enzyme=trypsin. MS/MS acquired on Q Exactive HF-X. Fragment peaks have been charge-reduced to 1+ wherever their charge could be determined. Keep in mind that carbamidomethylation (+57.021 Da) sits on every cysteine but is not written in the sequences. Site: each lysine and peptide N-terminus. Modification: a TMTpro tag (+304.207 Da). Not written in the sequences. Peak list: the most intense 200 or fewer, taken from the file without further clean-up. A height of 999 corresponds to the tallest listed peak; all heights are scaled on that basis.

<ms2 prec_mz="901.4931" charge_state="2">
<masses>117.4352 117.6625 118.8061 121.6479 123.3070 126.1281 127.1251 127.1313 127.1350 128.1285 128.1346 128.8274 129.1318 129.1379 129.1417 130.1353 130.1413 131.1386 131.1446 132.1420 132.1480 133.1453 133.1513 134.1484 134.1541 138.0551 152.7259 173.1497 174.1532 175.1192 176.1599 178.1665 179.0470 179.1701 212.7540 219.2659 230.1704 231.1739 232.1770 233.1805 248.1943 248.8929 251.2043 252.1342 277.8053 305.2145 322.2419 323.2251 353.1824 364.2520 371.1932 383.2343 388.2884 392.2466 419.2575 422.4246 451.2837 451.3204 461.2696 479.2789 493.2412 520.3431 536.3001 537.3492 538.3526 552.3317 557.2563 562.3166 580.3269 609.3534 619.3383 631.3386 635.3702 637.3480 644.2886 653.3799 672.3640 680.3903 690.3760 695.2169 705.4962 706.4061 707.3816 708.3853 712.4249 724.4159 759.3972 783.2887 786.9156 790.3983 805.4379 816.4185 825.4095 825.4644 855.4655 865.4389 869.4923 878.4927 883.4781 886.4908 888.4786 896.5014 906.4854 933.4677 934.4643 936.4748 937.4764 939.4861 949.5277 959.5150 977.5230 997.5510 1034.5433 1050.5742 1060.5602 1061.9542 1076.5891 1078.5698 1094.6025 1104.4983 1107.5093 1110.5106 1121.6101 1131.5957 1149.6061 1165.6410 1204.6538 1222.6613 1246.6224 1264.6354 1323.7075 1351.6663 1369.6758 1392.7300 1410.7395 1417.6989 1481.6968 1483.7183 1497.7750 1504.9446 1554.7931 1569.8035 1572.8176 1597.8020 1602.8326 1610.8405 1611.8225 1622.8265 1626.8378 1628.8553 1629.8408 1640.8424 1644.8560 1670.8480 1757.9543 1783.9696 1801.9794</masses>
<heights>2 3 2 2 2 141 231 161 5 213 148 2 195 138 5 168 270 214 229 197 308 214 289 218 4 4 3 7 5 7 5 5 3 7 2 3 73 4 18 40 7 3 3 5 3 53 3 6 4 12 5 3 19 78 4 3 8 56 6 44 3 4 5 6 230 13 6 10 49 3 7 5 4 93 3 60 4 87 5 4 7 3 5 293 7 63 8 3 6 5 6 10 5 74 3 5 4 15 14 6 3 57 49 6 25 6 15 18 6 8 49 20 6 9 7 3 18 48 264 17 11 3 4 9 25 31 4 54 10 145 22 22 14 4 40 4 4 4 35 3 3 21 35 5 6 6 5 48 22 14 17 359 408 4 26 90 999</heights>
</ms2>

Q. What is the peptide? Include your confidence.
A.
1) SSTGAPTATADSK [0.99]

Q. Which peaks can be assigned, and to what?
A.
y1: 451.32
y2: 538.35
y3: 653.38
y4: 724.42
y5: 825.46
y6: 896.50
y7: 997.55
y8: 1094.60
y9: 1165.64
y10: 1222.66
y11: 1323.71
y12: 1410.74
b1: 392.25
b2: 479.28
b3: 580.33
b4: 637.35
b5: 708.39
b6: 805.44
b7: 906.49
b8: 977.52
b9: 1078.57
b10: 1149.61
b11: 1264.64
b12: 1351.67
y2-H2O: 520.34
y3-H2O: 635.37
y4-H2O: 706.41
y6-H2O: 878.49
y8-H2O: 1076.59
y10-H2O: 1204.65
y12-H2O: 1392.73
b2-H2O: 461.27
b3-H2O: 562.32
b4-H2O: 619.34
b5-H2O: 690.38
b7-H2O: 888.48
b8-H2O: 959.52
b9-H2O: 1060.56
b10-H2O: 1131.60
b11-H2O: 1246.62
a1: 364.25
a2: 451.28
a3: 552.33
a4: 609.35
a5: 680.39
a8: 949.53
a9: 1050.57
a10: 1121.61
prec: 1801.98
internal-PTAT: 371.19
internal-PTATAD: 557.26
intact tag: 305.21
tag reporter: 126.13
tag reporter: 127.13
tag reporter: 127.13
tag reporter: 127.14
tag reporter: 128.13
tag reporter: 128.13
tag reporter: 129.13
tag reporter: 129.14
tag reporter: 129.14
tag reporter: 130.14
tag reporter: 130.14
tag reporter: 131.14
tag reporter: 131.14
tag reporter: 132.14
tag reporter: 132.15
tag reporter: 133.15
tag reporter: 133.15
tag reporter: 134.15
tag reporter: 134.15

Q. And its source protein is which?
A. E3 ubiquitin-protein ligase (HECTD1, A0A9F3QST7), residues 259 to 271.

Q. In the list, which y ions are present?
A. y1, y2, y3, y4, y5, y6, y7, y8, y9, y10, y11 and y12.

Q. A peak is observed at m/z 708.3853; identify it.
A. Ion b5 is the peak at m/z 708.3853: the first 5 residues (SSTGA), charge 1+.

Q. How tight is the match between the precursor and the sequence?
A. By calculation the m/z is 901.4930, which means an error of +0.1 ppm.